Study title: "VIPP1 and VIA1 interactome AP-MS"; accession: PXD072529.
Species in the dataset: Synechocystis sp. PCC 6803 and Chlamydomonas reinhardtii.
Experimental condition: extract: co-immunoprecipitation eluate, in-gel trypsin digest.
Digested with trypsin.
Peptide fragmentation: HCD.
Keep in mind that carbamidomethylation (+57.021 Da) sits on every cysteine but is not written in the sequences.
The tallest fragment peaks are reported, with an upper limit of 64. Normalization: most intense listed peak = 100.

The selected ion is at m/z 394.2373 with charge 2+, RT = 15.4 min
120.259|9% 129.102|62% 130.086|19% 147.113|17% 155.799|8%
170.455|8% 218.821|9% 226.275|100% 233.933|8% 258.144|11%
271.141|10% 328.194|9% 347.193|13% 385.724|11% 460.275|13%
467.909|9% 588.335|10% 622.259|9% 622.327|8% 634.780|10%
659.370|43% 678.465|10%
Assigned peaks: 129.102 -> y1-H2O | 130.086 -> y1-NH3 | 147.113 -> y1 | 258.144 -> y2-H2O | 328.194 -> b3 | 347.193 -> y3 | 385.724 -> parent-NH3++ | 460.275 -> y4 | 588.335 -> y5 | 659.370 -> y6
Top candidate: KAQLAEK - 99%
Mods: none | Precursor mass error: +0.1 ppm | Share of listed intensity explained: 51% | Precursor neutral mass: 786.460 Da | Stretches of unproven order: A5-E6